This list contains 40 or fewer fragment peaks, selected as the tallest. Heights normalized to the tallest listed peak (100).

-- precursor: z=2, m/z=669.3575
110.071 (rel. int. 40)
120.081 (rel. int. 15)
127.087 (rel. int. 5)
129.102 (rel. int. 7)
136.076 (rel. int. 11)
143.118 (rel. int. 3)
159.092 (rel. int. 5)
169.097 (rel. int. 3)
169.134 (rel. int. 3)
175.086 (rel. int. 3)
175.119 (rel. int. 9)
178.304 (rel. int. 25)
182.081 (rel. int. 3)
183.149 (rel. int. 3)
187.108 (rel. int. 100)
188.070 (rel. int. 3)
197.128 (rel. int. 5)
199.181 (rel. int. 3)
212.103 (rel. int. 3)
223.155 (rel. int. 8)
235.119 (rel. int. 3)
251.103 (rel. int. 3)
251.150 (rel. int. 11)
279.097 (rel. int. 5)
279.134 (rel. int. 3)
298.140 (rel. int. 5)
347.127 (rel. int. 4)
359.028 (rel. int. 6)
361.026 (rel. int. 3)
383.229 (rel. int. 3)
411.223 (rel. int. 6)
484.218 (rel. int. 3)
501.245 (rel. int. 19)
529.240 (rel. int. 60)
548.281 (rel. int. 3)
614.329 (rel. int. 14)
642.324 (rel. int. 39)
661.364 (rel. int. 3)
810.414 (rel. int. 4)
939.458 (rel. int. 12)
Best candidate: DYLHLPAEIVPA
Estimated probability: 0.99
Modifications: none
Precursor error: -1.7 ppm
Matched intensity: 75%
Cleavages seen: 6 of 11
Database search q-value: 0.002
Protein match: Plectin/eS10 N-terminal domain-containing protein (O3P69_016606, A0AAW0SY20)
Neutral mass: 1336.700 Da
Order not shown by the fragments: D1-Y2, L3-H4, P6-A7, I9-V10, P11-A12
Peak assignments:
110.071 (rel. int. 40) <H immonium>
120.081 (rel. int. 15) <?>
127.087 (rel. int. 5) <?>
129.102 (rel. int. 7) <?>
136.076 (rel. int. 11) <Y immonium>
143.118 (rel. int. 3) <?>
159.092 (rel. int. 5) <?>
169.097 (rel. int. 3) <y2-H2O+>
169.134 (rel. int. 3) <int. VP-CO>
175.086 (rel. int. 3) <?>
175.119 (rel. int. 9) <?>
178.304 (rel. int. 25) <?>
182.081 (rel. int. 3) <?>
183.149 (rel. int. 3) <?>
187.108 (rel. int. 100) <y2+>
188.070 (rel. int. 3) <?>
197.128 (rel. int. 5) <int. VP>
199.181 (rel. int. 3) <?>
212.103 (rel. int. 3) <?>
223.155 (rel. int. 8) <int. LH-CO>
235.119 (rel. int. 3) <?>
251.103 (rel. int. 3) <a2+>
251.150 (rel. int. 11) <int. LH>
279.097 (rel. int. 5) <b2+>
279.134 (rel. int. 3) <?>
298.140 (rel. int. 5) <int. PAE>
347.127 (rel. int. 4) <?>
359.028 (rel. int. 6) <?>
361.026 (rel. int. 3) <?>
383.229 (rel. int. 3) <?>
411.223 (rel. int. 6) <int. LPAE>
484.218 (rel. int. 3) <?>
501.245 (rel. int. 19) <a4+>
529.240 (rel. int. 60) <b4+>
548.281 (rel. int. 3) <?>
614.329 (rel. int. 14) <a5+>
642.324 (rel. int. 39) <b5+>
661.364 (rel. int. 3) <?>
810.414 (rel. int. 4) <b7+>
939.458 (rel. int. 12) <b8+>

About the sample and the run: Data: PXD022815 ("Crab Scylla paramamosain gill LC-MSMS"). Taxonomy: Scylla paramamosain. The proteins were cleaved with trypsin. The spectra come from Orbitrap Fusion Lumos, and fragmentation was by HCD.